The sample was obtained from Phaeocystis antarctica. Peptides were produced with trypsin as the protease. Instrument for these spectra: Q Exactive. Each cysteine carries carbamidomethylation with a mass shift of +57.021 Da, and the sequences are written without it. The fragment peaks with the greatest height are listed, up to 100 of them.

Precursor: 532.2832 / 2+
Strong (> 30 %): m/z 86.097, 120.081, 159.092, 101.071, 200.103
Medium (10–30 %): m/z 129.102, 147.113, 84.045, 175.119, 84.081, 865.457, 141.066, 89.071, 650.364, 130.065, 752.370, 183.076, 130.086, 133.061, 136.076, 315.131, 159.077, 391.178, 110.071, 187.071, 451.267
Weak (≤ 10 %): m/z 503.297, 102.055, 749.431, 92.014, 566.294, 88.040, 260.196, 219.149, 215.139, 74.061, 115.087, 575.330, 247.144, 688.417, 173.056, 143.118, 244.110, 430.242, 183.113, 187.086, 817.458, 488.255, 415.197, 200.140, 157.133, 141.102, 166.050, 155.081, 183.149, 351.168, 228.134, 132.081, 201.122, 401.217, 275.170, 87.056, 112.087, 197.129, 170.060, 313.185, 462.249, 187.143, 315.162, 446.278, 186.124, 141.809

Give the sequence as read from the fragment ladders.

The neutral mass calculated from the precursor m/z 532.2832 and charge 2+ is 1062.552 Da.

y ladder from the C-terminus, baseline water + proton = 19.018:
y1 147.113: +128.095 = K
y2 260.196: +113.083 = L/I
y3 446.278: +186.082 = W
y4 503.297: +57.019 = G
y5 650.364: +147.067 = F
y6 749.431: +99.067 = V
From the final y ion to the full peptide (MH+): 314.13 = perhaps Q + W (order unknown)

b series | from N-terminus | start H+ (1.007):
b(n) 187.071: +186.064 = perhaps W, or A + D, or E + G (order unknown)
b(n) 315.131: +128.060 = Q

Partial sequence: [186.064 Da]QVFGWLK. L = Leu or Ile.

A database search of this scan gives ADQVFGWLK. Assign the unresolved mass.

Gap 186.064 -> AD (186.064)
The peptide's calculated mass is 1062.550 Da.

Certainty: 99%
Fragment ions: 86.10 (immonium L/I) | 120.08 (immonium F) | 159.09 (immonium W) | 101.07 (immonium Q) | 129.10 (y1-H2O) | 147.11 (y1) | 84.05 (immonium Q-NH3) | 84.08 (immonium K-NH3) | 650.36 (y5) | 130.09 (y1-NH3) | 315.13 (b3) | 159.08 (a2) | 391.18 (FGW internal) | 187.07 (b2) | 503.30 (y4) | 749.43 (y6) | 88.04 (immonium D) | 260.20 (y2) | 446.28 (y3)